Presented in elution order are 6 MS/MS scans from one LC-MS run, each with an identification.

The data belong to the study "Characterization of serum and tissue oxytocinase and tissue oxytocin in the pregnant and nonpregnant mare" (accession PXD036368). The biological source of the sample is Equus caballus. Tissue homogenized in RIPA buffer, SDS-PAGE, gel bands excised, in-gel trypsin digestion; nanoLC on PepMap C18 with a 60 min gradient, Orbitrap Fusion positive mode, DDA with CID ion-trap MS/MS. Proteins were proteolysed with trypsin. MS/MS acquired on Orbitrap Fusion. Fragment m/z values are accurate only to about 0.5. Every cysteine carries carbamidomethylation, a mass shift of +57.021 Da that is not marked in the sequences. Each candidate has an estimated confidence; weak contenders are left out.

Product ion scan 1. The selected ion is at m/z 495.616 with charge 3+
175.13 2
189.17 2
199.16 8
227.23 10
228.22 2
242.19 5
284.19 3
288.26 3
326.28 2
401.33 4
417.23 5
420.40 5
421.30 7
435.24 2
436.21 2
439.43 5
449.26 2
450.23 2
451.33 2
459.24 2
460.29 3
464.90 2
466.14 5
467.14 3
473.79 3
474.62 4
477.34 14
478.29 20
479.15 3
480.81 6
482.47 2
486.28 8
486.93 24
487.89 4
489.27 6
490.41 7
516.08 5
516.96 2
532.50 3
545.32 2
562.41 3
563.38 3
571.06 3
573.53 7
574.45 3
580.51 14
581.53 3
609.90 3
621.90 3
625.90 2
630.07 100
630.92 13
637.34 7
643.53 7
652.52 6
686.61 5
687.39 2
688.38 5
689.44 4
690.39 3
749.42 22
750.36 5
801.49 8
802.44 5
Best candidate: LLVEEKEVQEIR
Posterior probability: 99%
Other contenders: n/a
Modifications: none | Explained intensity: 33% | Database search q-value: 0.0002 | Neutral mass: 1483.826 Da | Order not fixed by the main ion series: E4-V8
Fragment matches:
175.13 2 y(1)+
189.17 2 unknown
199.16 8 a(2)+
227.23 10 b(2)+
228.22 2 unknown
242.19 5 unknown
284.19 3 unknown
288.26 3 y(2)+
326.28 2 b(3)+
401.33 4 unknown
417.23 5 y(3)+
420.40 5 unknown
421.30 7 unknown
435.24 2 unknown
436.21 2 unknown
439.43 5 unknown
449.26 2 unknown
450.23 2 unknown
451.33 2 unknown
459.24 2 unknown
460.29 3 unknown
464.90 2 unknown
466.14 5 unknown
467.14 3 unknown
473.79 3 unknown
474.62 4 unknown
477.34 14 unknown
478.29 20 unknown
479.15 3 unknown
480.81 6 unknown
482.47 2 unknown
486.28 8 unknown
486.93 24 unknown
487.89 4 unknown
489.27 6 unknown
490.41 7 unknown
516.08 5 unknown
516.96 2 unknown
532.50 3 unknown
545.32 2 y(4)+
562.41 3 unknown
563.38 3 unknown
571.06 3 unknown
573.53 7 unknown
574.45 3 unknown
580.51 14 y(9)++
581.53 3 unknown
609.90 3 unknown
621.90 3 unknown
625.90 2 unknown
630.07 100 y(10)++
630.92 13 unknown
637.34 7 unknown
643.53 7 unknown
652.52 6 unknown
686.61 5 unknown
687.39 2 unknown
688.38 5 unknown
689.44 4 unknown
690.39 3 unknown
749.42 22 unknown
750.36 5 unknown
801.49 8 unknown
802.44 5 unknown

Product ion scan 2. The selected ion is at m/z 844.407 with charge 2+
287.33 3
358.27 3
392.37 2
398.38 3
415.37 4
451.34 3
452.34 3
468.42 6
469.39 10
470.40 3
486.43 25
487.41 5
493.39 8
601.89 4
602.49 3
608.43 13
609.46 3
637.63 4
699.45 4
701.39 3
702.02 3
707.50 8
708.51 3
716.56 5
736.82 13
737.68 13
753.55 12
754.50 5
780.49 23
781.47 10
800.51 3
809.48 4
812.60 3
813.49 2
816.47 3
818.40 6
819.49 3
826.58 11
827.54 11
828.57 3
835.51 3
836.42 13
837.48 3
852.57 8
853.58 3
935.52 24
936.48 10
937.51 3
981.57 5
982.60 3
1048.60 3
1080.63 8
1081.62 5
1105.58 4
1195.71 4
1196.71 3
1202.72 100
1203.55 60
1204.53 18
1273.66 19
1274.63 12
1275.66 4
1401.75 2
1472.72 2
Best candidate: SQAQAPGIVEVDTGCR
Posterior probability: 99%
Other contenders: n/a
Modifications: only the fixed ones | Explained intensity: 72% | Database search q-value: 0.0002 | Neutral mass: 1686.799 Da | Order not fixed by the main ion series: S1-Q2, G14-R16
Fragment matches:
287.33 3 b(3)+
358.27 3 unknown
392.37 2 y(3)+
398.38 3 b(4)-NH3+
415.37 4 b(4)+
451.34 3 unknown
452.34 3 unknown
468.42 6 unknown
469.39 10 b(5)-NH3+
470.40 3 b(5)-NH3+ isotope
486.43 25 b(5)+
487.41 5 b(5)+ isotope
493.39 8 y(4)+
601.89 4 y(11)++
602.49 3 unknown
608.43 13 y(5)+
609.46 3 y(5)+ isotope
637.63 4 y(12)++
699.45 4 unknown
701.39 3 unknown
702.02 3 unknown
707.50 8 y(6)+
708.51 3 y(6)+ isotope
716.56 5 unknown
736.82 13 unknown
737.68 13 unknown
753.55 12 b(8)+
754.50 5 b(8)+ isotope
780.49 23 unknown
781.47 10 unknown
800.51 3 unknown
809.48 4 unknown
812.60 3 unknown
813.49 2 unknown
816.47 3 unknown
818.40 6 y(7)-H2O+
819.49 3 unknown
826.58 11 unknown
827.54 11 unknown
828.57 3 unknown
835.51 3 unknown
836.42 13 y(7)+
837.48 3 y(7)+ isotope
852.57 8 b(9)+
853.58 3 b(9)+ isotope
935.52 24 y(8)+
936.48 10 y(8)+ isotope
937.51 3 unknown
981.57 5 b(10)+
982.60 3 b(10)+ isotope
1048.60 3 y(9)+
1080.63 8 b(11)+
1081.62 5 b(11)+ isotope
1105.58 4 y(10)+
1195.71 4 b(12)+
1196.71 3 b(12)+ isotope
1202.72 100 y(11)+
1203.55 60 y(11)+ isotope
1204.53 18 unknown
1273.66 19 y(12)+
1274.63 12 y(12)+ isotope
1275.66 4 unknown
1401.75 2 y(13)+
1472.72 2 y(14)+

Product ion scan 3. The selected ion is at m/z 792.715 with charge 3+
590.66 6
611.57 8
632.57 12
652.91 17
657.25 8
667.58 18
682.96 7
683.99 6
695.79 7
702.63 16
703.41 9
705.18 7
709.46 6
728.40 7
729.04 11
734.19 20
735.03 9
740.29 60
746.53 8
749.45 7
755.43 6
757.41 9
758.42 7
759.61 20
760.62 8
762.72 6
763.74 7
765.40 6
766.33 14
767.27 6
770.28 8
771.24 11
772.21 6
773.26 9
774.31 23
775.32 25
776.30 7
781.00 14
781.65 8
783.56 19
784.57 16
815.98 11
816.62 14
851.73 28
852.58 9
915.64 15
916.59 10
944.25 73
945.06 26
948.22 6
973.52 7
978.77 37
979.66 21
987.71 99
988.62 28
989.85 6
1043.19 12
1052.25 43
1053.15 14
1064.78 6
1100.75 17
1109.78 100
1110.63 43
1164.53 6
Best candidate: SADESGQALLAAGHYASDEVKEK
Posterior probability: 99%
Other contenders: n/a
Modifications: none | Explained intensity: 42% | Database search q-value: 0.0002 | Neutral mass: 2375.123 Da | Order not fixed by the main ion series: S1-A2, A8-L9, L10-A11, A12-K23
Fragment matches:
590.66 6 unknown
611.57 8 unknown
632.57 12 unknown
652.91 17 unknown
657.25 8 b(7)-H2O+
667.58 18 y(12)++
682.96 7 unknown
683.99 6 unknown
695.79 7 unknown
702.63 16 unknown
703.41 9 unknown
705.18 7 unknown
709.46 6 unknown
728.40 7 unknown
729.04 11 unknown
734.19 20 unknown
735.03 9 unknown
740.29 60 y(21)+++
746.53 8 unknown
749.45 7 unknown
755.43 6 unknown
757.41 9 unknown
758.42 7 unknown
759.61 20 y(14)++
760.62 8 unknown
762.72 6 unknown
763.74 7 unknown
765.40 6 unknown
766.33 14 unknown
767.27 6 unknown
770.28 8 unknown
771.24 11 unknown
772.21 6 unknown
773.26 9 unknown
774.31 23 unknown
775.32 25 unknown
776.30 7 unknown
781.00 14 unknown
781.65 8 unknown
783.56 19 unknown
784.57 16 unknown
815.98 11 unknown
816.62 14 unknown
851.73 28 y(16)++
852.58 9 unknown
915.64 15 y(17)++
916.59 10 unknown
944.25 73 y(18)++
945.06 26 unknown
948.22 6 unknown
973.52 7 unknown
978.77 37 unknown
979.66 21 unknown
987.71 99 y(19)++
988.62 28 unknown
989.85 6 unknown
1043.19 12 unknown
1052.25 43 y(20)++
1053.15 14 unknown
1064.78 6 unknown
1100.75 17 unknown
1109.78 100 y(21)++
1110.63 43 unknown
1164.53 6 unknown

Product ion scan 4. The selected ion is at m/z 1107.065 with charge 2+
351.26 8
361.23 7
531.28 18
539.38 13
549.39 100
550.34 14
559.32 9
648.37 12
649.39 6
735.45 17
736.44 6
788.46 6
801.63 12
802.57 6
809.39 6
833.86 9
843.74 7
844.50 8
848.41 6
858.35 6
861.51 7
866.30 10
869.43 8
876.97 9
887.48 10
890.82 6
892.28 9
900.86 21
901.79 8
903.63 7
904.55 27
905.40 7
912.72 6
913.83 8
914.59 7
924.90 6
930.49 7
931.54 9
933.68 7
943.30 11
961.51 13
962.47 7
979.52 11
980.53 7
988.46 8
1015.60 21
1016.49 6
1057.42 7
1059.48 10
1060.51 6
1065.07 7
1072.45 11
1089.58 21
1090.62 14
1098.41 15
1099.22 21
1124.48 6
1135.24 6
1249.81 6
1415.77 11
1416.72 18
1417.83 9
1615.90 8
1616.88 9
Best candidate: ALGGDLASINNKEEQQAIWR
Posterior probability: 90%
Other contenders: n/a
Modifications: none | Explained intensity: 16% | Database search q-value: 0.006 | Neutral mass: 2212.115 Da | Order not fixed by the main ion series: A1-D5, L6-A7, S8-I9, N10-K12, Q15-I18, W19-R20
Fragment matches:
351.26 8 unknown
361.23 7 y(2)+
531.28 18 unknown
539.38 13 unknown
549.39 100 unknown
550.34 14 unknown
559.32 9 unknown
648.37 12 unknown
649.39 6 unknown
735.45 17 unknown
736.44 6 unknown
788.46 6 unknown
801.63 12 y(6)+
802.57 6 y(6)+ isotope
809.39 6 unknown
833.86 9 unknown
843.74 7 unknown
844.50 8 unknown
848.41 6 unknown
858.35 6 unknown
861.51 7 unknown
866.30 10 unknown
869.43 8 unknown
876.97 9 unknown
887.48 10 unknown
890.82 6 unknown
892.28 9 unknown
900.86 21 y(15)++
901.79 8 unknown
903.63 7 unknown
904.55 27 unknown
905.40 7 unknown
912.72 6 unknown
913.83 8 unknown
914.59 7 unknown
924.90 6 unknown
930.49 7 y(7)+
931.54 9 unknown
933.68 7 unknown
943.30 11 unknown
961.51 13 unknown
962.47 7 unknown
979.52 11 unknown
980.53 7 unknown
988.46 8 unknown
1015.60 21 unknown
1016.49 6 unknown
1057.42 7 unknown
1059.48 10 y(8)+
1060.51 6 y(8)+ isotope
1065.07 7 unknown
1072.45 11 unknown
1089.58 21 unknown
1090.62 14 unknown
1098.41 15 p-H2O++
1099.22 21 unknown
1124.48 6 unknown
1135.24 6 unknown
1249.81 6 unknown
1415.77 11 y(11)+
1416.72 18 unknown
1417.83 9 unknown
1615.90 8 y(13)+
1616.88 9 y(13)+ isotope

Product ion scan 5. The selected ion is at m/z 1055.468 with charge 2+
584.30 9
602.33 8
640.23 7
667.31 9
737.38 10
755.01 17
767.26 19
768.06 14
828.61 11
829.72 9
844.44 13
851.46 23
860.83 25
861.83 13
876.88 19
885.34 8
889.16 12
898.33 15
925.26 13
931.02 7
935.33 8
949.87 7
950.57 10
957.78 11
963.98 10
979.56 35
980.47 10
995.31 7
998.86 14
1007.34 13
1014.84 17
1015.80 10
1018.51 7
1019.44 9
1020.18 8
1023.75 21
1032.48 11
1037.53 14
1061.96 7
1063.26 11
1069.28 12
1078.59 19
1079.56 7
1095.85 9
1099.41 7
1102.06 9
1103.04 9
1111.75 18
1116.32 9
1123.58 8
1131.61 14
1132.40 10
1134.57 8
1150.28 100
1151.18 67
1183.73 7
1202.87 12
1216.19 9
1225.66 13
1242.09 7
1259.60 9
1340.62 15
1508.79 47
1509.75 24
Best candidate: GGGWDEPADFVQNSM(+15.99)QLSR
Posterior probability: 99%
Other contenders: n/a
Modifications: oxidation on M15 | Explained intensity: 29% | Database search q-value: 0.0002 | Neutral mass: 2108.921 Da | Order not fixed by the main ion series: G1-E6, P7-A8, S14-R19
Fragment matches:
584.30 9 b(6)-H2O+
602.33 8 b(6)+
640.23 7 unknown
667.31 9 unknown
737.38 10 y(6)+
755.01 17 y(13)++
767.26 19 unknown
768.06 14 unknown
828.61 11 unknown
829.72 9 unknown
844.44 13 unknown
851.46 23 y(7)+
860.83 25 unknown
861.83 13 unknown
876.88 19 unknown
885.34 8 b(9)+
889.16 12 unknown
898.33 15 unknown
925.26 13 unknown
931.02 7 unknown
935.33 8 unknown
949.87 7 unknown
950.57 10 unknown
957.78 11 unknown
963.98 10 unknown
979.56 35 y(8)+
980.47 10 y(8)+ isotope
995.31 7 unknown
998.86 14 unknown
1007.34 13 unknown
1014.84 17 unknown
1015.80 10 unknown
1018.51 7 unknown
1019.44 9 unknown
1020.18 8 unknown
1023.75 21 unknown
1032.48 11 b(10)+
1037.53 14 unknown
1061.96 7 unknown
1063.26 11 unknown
1069.28 12 unknown
1078.59 19 y(9)+
1079.56 7 y(9)+ isotope
1095.85 9 unknown
1099.41 7 unknown
1102.06 9 unknown
1103.04 9 unknown
1111.75 18 unknown
1116.32 9 unknown
1123.58 8 unknown
1131.61 14 b(11)+
1132.40 10 unknown
1134.57 8 unknown
1150.28 100 unknown
1151.18 67 unknown
1183.73 7 unknown
1202.87 12 unknown
1216.19 9 unknown
1225.66 13 y(10)+
1242.09 7 unknown
1259.60 9 b(12)+
1340.62 15 y(11)+
1508.79 47 y(13)+
1509.75 24 y(13)+ isotope

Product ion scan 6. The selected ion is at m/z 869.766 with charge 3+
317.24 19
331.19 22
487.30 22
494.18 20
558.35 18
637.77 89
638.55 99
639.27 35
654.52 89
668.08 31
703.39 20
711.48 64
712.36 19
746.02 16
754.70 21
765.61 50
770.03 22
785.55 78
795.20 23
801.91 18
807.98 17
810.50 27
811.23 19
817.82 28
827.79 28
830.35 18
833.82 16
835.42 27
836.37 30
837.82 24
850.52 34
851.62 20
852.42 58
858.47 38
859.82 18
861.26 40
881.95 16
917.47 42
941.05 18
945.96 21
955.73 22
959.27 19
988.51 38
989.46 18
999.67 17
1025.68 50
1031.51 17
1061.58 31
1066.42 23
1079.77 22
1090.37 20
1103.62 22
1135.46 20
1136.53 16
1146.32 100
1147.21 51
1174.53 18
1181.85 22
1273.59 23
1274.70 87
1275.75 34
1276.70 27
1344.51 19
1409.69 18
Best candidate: AVSSAM(+15.99)AQLLGEVAQGNENYAGIAAR
Posterior probability: 90%
Other contenders: n/a
Modifications: oxidation on M6 | Explained intensity: 31% | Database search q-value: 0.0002 | Neutral mass: 2606.276 Da | Order not fixed by the main ion series: A1-L10, G11-E12, N17-E18, N19-Y20, G22-I23, A25-R26
Fragment matches:
317.24 19 y(3)+
331.19 22 unknown
487.30 22 y(5)+
494.18 20 unknown
558.35 18 y(6)+
637.77 89 b(13)++
638.55 99 unknown
639.27 35 unknown
654.52 89 unknown
668.08 31 y(13)++
703.39 20 y(7)-H2O+
711.48 64 unknown
712.36 19 unknown
746.02 16 unknown
754.70 21 unknown
765.61 50 b(16)++
770.03 22 unknown
785.55 78 unknown
795.20 23 unknown
801.91 18 unknown
807.98 17 unknown
810.50 27 y(16)++
811.23 19 unknown
817.82 28 unknown
827.79 28 unknown
830.35 18 unknown
833.82 16 unknown
835.42 27 y(8)+
836.37 30 unknown
837.82 24 unknown
850.52 34 unknown
851.62 20 unknown
852.42 58 unknown
858.47 38 unknown
859.82 18 unknown
861.26 40 unknown
881.95 16 unknown
917.47 42 unknown
941.05 18 unknown
945.96 21 unknown
955.73 22 unknown
959.27 19 unknown
988.51 38 b(10)+
989.46 18 b(10)+ isotope
999.67 17 unknown
1025.68 50 b(20)++
1031.51 17 unknown
1061.58 31 unknown
1066.42 23 unknown
1079.77 22 unknown
1090.37 20 unknown
1103.62 22 unknown
1135.46 20 y(11)+
1136.53 16 y(11)+ isotope
1146.32 100 b(23)++
1147.21 51 unknown
1174.53 18 b(12)+
1181.85 22 b(24)++
1273.59 23 b(13)+
1274.70 87 unknown
1275.75 34 unknown
1276.70 27 unknown
1344.51 19 b(14)+
1409.69 18 unknown